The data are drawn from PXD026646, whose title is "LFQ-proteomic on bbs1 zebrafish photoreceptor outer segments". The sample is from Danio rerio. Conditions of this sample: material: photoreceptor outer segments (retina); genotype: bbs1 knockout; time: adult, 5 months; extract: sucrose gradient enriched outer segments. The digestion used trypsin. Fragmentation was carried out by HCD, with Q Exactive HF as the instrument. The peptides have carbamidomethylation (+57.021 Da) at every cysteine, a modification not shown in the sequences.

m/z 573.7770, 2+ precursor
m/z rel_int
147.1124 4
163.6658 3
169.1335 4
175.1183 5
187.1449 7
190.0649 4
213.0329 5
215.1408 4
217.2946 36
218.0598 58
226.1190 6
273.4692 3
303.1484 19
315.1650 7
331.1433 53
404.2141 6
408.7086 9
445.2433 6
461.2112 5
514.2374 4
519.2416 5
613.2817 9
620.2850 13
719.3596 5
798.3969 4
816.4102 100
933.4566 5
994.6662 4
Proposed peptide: CGIPVTDAEGK [very high]
Molecular formula: C47H79N13O18S; Monoisotopic mass: 1145.5387 Da; Precursor mass error: +0.7 ppm; Matched intensity: 75%; Bond coverage: 7 of 10; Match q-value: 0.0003; Source protein: Sidoreflexin (sfxn3, A1L257); Residues: 203-213; Taxon: Danio rerio; Measured neutral mass: 1145.539 Da; Stretches of unproven order: C1-G2, A8-G10
Peak labels:
y1	147.1124
a2	190.0649
b2	218.0598
a3	303.1484
y3-H2O	315.1650
b3	331.1433
y4	404.2141
y8^2	408.7086
y5	519.2416
internal-PVTDAE	613.2817
y6	620.2850
y7	719.3596
y8-H2O	798.3969
y8	816.4102